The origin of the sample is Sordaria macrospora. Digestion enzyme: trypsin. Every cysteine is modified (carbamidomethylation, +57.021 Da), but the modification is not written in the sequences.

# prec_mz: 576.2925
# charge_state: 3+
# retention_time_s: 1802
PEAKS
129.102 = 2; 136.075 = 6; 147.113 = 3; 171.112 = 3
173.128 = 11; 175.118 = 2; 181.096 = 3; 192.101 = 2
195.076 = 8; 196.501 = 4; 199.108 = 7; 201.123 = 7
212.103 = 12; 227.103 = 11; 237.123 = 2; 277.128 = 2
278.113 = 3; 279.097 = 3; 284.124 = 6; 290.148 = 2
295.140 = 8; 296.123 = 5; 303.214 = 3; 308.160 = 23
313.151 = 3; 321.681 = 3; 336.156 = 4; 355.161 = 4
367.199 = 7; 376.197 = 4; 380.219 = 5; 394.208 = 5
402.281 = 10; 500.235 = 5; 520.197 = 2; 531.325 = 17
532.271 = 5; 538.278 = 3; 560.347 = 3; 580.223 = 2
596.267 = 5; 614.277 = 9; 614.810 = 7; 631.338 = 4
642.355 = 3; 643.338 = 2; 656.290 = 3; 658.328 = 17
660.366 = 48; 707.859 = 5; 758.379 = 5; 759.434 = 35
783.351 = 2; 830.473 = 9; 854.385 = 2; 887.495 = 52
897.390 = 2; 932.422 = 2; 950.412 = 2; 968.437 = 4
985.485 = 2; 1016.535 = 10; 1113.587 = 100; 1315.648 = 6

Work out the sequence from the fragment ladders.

The 3+ precursor at m/z 576.2925 corresponds to a neutral mass of 1725.856 Da.

From a start of water plus a proton (19.018), the y ions read from the C-terminal end:
y1 147.113: +128.095 = K
y2 303.214: +156.101 = R
y3 402.281: +99.067 = V
y4 531.325: +129.044 = E
y5 660.366: +129.041 = E
y6 759.434: +99.068 = V
y7 830.473: +71.039 = A
y8 887.495: +57.022 = G
y9 1016.535: +129.040 = E
y10 1113.587: +97.052 = P
y12 1315.648: +202.061 = possibly A + M, or D + S (order not shown)
The last y ion falls 411.21 short of MH+, which corresponds to a gap (residues unknown)

Starting from a proton (1.007), the b series reads from the N-terminus:
b2 212.103: +211.096 = possibly N + P (order not shown)
b3 313.151: +101.048 = T
b 614.277: +301.126 = possibly D + W (order not shown)
b 897.390: +283.113 = possibly P + W (order not shown)
b 968.437: +71.047 = A

Given the precursor mass, the b ion at 313.151 and the y ion at 1315.648 break bonds that are 99.07 apart: V

Sequence with mass gaps: (211.096 Da)TV(202.061 Da)PEGAVEEVRK.

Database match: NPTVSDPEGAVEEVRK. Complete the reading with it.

211.096: NP, 211.096 by calculation
202.061: SD, 202.059 by calculation
Total: 1725.853 Da calculated, 1725.856 Da from the precursor.

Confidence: 0.99
Ions assigned: 129.102 y1-H2O | 147.113 y1 | 171.112 internal-AV | 173.128 internal-TV-CO | 181.096 internal-PT-H2O | 195.076 b2-NH3 | 199.108 internal-PT | 201.123 internal-TV | 212.103 b2 | 227.103 internal-PE | 284.124 internal-PEG | 295.140 b3-H2O | 296.123 b3-NH3 | 303.214 y2 | 313.151 b3 | 321.681 y5-H2O 2+ | 355.161 internal-PEGA | 380.219 y6 2+ | 394.208 b4-H2O | 402.281 y3 | 500.235 internal-PTVSD | 531.325 y4 | 538.278 y15 3+ | 596.267 b6-H2O | 614.277 b6 | 614.810 y11 2+ | 642.355 y5-H2O | 643.338 y5-NH3 | 658.328 y12 2+ | 660.366 y5 | 707.859 y13 2+ | 758.379 y14 2+ | 759.434 y6 | 830.473 y7 | 887.495 y8 | 897.390 b9 | 950.412 b10-H2O | 968.437 b10 | 1016.535 y9 | 1113.587 y10 | 1315.648 y12